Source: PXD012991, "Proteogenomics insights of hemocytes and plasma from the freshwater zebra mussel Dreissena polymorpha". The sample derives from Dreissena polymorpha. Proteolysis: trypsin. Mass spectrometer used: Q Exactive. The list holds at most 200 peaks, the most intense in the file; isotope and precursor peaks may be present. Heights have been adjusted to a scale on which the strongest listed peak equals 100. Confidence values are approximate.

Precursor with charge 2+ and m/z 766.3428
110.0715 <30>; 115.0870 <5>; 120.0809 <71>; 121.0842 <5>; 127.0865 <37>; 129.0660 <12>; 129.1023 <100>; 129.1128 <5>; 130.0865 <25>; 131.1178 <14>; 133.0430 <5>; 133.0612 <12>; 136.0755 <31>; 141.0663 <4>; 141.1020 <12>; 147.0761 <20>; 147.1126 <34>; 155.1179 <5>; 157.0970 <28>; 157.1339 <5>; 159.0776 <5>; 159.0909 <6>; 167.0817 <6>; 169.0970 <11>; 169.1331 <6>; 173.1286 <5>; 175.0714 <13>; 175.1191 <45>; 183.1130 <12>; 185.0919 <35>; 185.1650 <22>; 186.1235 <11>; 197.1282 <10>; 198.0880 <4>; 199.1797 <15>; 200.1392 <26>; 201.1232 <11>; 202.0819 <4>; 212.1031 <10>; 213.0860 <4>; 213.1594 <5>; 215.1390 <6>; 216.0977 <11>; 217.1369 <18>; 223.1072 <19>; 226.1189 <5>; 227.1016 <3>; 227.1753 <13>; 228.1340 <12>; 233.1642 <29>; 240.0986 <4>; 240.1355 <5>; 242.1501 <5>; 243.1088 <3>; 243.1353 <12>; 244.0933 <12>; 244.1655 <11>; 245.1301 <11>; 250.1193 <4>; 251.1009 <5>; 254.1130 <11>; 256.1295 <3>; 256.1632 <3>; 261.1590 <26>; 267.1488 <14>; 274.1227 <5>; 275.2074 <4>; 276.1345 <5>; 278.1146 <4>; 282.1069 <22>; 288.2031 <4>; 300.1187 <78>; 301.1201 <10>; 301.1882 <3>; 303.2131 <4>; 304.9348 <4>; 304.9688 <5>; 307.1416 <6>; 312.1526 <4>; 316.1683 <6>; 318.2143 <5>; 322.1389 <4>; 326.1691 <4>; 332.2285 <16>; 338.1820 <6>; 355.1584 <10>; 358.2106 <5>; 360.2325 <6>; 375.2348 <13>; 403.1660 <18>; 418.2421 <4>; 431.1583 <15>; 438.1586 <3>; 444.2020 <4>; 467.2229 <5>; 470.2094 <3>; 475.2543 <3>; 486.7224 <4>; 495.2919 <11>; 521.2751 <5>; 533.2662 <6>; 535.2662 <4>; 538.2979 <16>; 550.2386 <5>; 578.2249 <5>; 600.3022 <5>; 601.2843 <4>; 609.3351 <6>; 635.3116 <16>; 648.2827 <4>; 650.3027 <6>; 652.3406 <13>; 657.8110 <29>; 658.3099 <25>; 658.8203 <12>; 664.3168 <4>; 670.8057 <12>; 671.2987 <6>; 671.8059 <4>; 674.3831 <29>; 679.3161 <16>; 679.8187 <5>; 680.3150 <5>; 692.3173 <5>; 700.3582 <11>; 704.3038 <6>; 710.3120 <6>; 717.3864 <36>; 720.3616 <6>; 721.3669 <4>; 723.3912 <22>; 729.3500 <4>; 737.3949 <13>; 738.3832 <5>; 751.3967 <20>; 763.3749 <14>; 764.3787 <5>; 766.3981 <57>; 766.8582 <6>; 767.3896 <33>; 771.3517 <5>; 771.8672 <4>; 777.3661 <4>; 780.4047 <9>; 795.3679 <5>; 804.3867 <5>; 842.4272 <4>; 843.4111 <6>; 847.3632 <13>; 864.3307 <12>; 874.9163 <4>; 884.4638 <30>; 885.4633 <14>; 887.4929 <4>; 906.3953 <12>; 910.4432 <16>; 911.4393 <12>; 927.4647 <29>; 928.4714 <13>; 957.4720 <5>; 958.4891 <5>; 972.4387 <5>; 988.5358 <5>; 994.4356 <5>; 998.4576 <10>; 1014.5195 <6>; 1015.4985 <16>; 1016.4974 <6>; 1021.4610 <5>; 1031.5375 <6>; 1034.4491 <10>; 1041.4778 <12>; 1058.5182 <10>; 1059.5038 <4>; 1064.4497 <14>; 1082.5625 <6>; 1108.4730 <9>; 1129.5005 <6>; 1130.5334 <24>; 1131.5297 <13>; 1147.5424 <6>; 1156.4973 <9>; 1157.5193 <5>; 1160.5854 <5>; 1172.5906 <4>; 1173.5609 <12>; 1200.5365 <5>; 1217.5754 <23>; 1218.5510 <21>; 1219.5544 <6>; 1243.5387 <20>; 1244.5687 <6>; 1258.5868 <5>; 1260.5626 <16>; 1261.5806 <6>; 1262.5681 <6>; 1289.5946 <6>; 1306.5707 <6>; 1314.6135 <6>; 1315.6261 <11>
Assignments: 147.1126 [y1]; 318.2143 [y2]; 375.2348 [y3]; 538.2979 [y4]; 652.3406 [y5]; 780.4047 [y6]; 927.4647 [y7]; 1058.5182 [y8]; 1260.5626 [y10]; 679.3161 [y11^2+]; 175.0714 [b2]; 129.1023 [y1-H2O]; 130.0865 [y1-NH3]; 301.1882 [y2-NH3]; 358.2106 [y3-NH3]; 521.2751 [y4-NH3]; 635.3116 [y5-NH3]; 763.3749 [y6-NH3]; 910.4432 [y7-NH3]; 1041.4778 [y8-NH3]; 1156.4973 [y9-NH3]; 1243.5387 [y10-NH3]; 670.8057 [y11-NH3^2+]; 254.1130 [b3-H2O]; 147.0761 [a2]; 282.1069 [int(PSD-H2O)]; 300.1187 [int(PSD)]; 431.1583 [int(PSDM)]; 578.2249 [int(PSDMF)]; 120.0809 [imm. F]; 136.0755 [imm. Y]; 121.0842 [imm. F 13C]; 301.1201 [int(PSD) 13C]; 679.8187 [y11^2+ 13C]; 680.3150 [y11^2+ 13C2]; 764.3787 [y6-NH3 13C]; 911.4393 [y7-NH3 13C]; 928.4714 [y7 13C]
Interpretation: SSPSDMFQNYGK(carb)K (confidence 0.85)
Modified residues: carbamylation on K12 | Mass error: -4.1 ppm | From protein: Histidine kinase/HSP90-like ATPase domain-containing protein (DPMN_005153, A0A9D4MS56) | Species: Dreissena polymorpha